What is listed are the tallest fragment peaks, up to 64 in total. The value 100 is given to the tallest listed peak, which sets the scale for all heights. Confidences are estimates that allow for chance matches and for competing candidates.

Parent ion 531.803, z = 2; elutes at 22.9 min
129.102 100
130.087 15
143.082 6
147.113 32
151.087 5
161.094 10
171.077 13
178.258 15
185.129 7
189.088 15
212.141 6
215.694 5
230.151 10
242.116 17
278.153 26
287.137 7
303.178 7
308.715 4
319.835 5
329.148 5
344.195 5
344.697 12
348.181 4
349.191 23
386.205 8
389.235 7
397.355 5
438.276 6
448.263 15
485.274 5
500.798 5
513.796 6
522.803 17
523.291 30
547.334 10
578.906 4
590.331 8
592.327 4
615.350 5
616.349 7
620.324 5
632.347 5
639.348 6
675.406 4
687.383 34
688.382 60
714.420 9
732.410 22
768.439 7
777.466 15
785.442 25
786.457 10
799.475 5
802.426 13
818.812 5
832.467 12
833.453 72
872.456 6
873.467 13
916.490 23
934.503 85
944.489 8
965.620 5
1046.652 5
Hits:
* KTTGQVVAMK, very high, 99%
Share of listed intensity explained: 58%
Backbone bonds with an ion: 8 of 9
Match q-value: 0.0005
Protein match: Cyclin-dependent kinase 1 (CDK1, P06493)
Residues the ladder does not order: G4-Q5
Labelled peaks:
129.102  y1-H2O
130.087  y1-NH3
147.113  y1
212.141  b2-H2O
230.151  b2
278.153  y2
287.137  int(TGQ)
349.191  y3
386.205  int(TGQV)
448.263  y4
522.803  parent-H2O++
523.291  parent-NH3++
547.334  y5
615.350  b6
714.420  b7
732.410  y7
768.439  b8-NH3
785.442  b8
833.453  y8
916.490  b9
934.503  y9
Likely co-fragmented peptide: STANPSTVAGR, 2+, precursor 530.77. Ions: b2 189.088, y3 303.178, y6 590.331, y7 687.383, y9 872.456

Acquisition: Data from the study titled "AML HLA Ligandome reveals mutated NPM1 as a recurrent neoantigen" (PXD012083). The sample is from Homo sapiens. Recorded for this sample: clinical group: acute myeloid leukemia; extract: HLA-bound peptides (immunoprecipitation). The workflow contained no protease digestion step. Fragmentation was carried out by HCD.